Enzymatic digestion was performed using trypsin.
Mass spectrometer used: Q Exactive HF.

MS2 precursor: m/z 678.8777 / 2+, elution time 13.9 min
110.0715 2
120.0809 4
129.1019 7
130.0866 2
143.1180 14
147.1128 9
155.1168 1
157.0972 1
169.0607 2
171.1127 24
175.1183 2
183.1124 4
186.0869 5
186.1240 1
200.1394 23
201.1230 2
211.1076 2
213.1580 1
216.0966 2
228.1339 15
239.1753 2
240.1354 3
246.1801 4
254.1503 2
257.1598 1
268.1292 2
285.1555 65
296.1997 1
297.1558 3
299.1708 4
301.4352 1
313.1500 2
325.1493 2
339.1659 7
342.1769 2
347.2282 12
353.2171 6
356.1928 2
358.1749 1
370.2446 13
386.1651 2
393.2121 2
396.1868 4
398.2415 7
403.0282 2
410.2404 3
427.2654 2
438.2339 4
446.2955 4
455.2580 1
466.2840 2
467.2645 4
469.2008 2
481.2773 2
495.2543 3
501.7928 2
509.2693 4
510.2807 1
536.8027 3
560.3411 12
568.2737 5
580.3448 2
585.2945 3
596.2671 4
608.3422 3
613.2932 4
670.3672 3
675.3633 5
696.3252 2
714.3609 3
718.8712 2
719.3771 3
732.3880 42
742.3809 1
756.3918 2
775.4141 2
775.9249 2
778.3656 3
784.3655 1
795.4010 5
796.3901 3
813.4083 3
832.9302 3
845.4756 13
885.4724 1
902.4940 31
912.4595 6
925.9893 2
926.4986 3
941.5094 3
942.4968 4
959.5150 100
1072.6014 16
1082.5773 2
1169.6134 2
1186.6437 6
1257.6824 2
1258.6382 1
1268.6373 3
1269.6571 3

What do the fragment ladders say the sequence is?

The precursor at m/z 678.8777 with charge 2+ has a neutral mass of 1355.741 Da.

From the C-terminus, the y series, with water plus one proton (19.018) as its origin:
y1 147.1128: +128.0950 = K
y2 246.1801: +99.0673 = V
y3 347.2282: +101.0481 = T
y4 446.2955: +99.0673 = V
y5 560.3411: +114.0456 = N
y6 675.3633: +115.0222 = D
y7 732.3880: +57.0247 = G
y8 845.4756: +113.0876 = L/I
y9 902.4940: +57.0184 = G
y10 959.5150: +57.0210 = G
y11 1072.6014: +113.0864 = L/I
y12 1186.6437: +114.0423 = N
y13 1257.6824: +71.0387 = A
From the last y ion to the intact peptide (MH+): 99.07 = V

In the b series, reading runs from the N-terminus and begins at a proton (1.007):
b2 171.1127: +170.1054 = possibly A + V, or G + L/I
b3 285.1555: +114.0428 = N
b4 398.2415: +113.0860 = L/I
b5 455.2580: +57.0165 = G

It matches VANLGGLGDNVTVK, which is 1355.741 Da by calculation. Telling L from I takes more than these masses.

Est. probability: 99%
Peak identities: 147.1128: y1; 246.1801: y2; 347.2282: y3; 446.2955: y4; 560.3411: y5; 675.3633: y6; 732.3880: y7; 845.4756: y8; 902.4940: y9; 959.5150: y10; 1072.6014: y11; 536.8027: y11^2; 1186.6437: y12; 1257.6824: y13; 171.1127: b2; 285.1555: b3; 398.2415: b4; 455.2580: b5; 129.1019: y1-H2O; 130.0866: y1-NH3; 885.4724: y9-NH3; 941.5094: y10-H2O; 942.4968: y10-NH3; 1169.6134: y12-NH3; 268.1292: b3-NH3; 438.2339: b5-NH3; 495.2543: b6-NH3; 608.3422: b7-NH3; 143.1180: a2; 257.1598: a3; 370.2446: a4; 427.2654: a5; 670.3672: parent-NH3^2; 183.1124: int(VT-H2O); 186.0869: int(AN); 200.1394: int(NL-CO); 201.1230: int(VT); 228.1339: int(NL); 299.1708: int(ANL); 342.1769: int(NLGG); 356.1928: int(ANLG); 386.1651: int(GDNV)